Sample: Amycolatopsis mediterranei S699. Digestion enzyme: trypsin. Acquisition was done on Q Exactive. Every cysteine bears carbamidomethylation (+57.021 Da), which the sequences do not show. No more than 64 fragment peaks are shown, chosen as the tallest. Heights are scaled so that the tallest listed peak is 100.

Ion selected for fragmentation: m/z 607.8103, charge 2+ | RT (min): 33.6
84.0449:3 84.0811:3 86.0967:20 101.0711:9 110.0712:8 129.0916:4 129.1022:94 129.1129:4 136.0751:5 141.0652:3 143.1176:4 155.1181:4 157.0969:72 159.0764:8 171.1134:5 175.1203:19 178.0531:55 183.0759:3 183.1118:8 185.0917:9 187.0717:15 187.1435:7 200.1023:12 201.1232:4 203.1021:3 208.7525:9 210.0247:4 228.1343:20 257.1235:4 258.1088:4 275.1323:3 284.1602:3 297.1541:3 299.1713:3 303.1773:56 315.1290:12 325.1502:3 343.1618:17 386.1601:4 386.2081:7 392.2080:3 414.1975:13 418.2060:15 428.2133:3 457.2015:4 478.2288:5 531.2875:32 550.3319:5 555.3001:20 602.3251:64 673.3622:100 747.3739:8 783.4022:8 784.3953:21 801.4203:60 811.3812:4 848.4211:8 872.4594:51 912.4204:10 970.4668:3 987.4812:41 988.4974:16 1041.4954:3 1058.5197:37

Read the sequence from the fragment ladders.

For the precursor at m/z 607.8103 in charge state 2+, the neutral mass is 1213.606 Da.

y series read C-terminus first; origin at water plus a proton (19.018):
y1 175.1203: +156.1025 = R
y(n) 303.1773: +128.0570 = a gap that could be Q, or A + G
y(n) 418.2060: +115.0287 = D
y(n) 531.2875: +113.0815 = L/I
y(n) 602.3251: +71.0376 = A
y(n) 673.3622: +71.0371 = A
y(n) 801.4203: +128.0581 = Q
y(n) 872.4594: +71.0391 = A
y(n) 987.4812: +115.0218 = D
y(n) 1058.5197: +71.0385 = A
Interval from the last y ion to the full peptide (MH+): 156.09 = a gap that could be R, or G + V

b series, N-terminal end first, starting from the mass of a proton (1.007):
b(n) 157.0969: +156.0896 = a gap that could be R, or G + V
b(n) 228.1343: +71.0374 = A
b(n) 343.1618: +115.0275 = D
b(n) 414.1975: +71.0357 = A

Combined: [gap 156.0896]ADAQAALD[gap 128.0570]R. These steps give only the mass of each gap. I and L are not distinguished.

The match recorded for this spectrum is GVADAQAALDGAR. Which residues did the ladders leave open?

156.0896: GV, 156.090 by calculation
128.0570: GA, 128.059 by calculation
Peptide mass: 1213.605 Da (calculated).

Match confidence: secure, 99%
Fragment annotation: 84.0449 (immonium Q-NH3), 86.0967 (immonium L/I), 101.0711 (immonium Q), 129.1022 (a2), 129.1129 (immonium R), 143.1176 (internal VA-CO), 157.0969 (b2), 159.0764 (internal AD-CO), 171.1134 (internal VA), 175.1203 (y1), 187.0717 (internal AD), 200.1023 (internal AQ), 228.1343 (b3), 258.1088 (internal ADA), 303.1773 (y3), 315.1290 (internal DAQ), 325.1502 (b4-H2O), 343.1618 (b4), 392.2080 (y8-H2O++), 414.1975 (b5), 418.2060 (y4), 531.2875 (y5), 602.3251 (y6), 673.3622 (y7), 784.3953 (y8-NH3), 801.4203 (y8), 872.4594 (y9), 970.4668 (y10-NH3), 987.4812 (y10), 1041.4954 (y11-NH3), 1058.5197 (y11)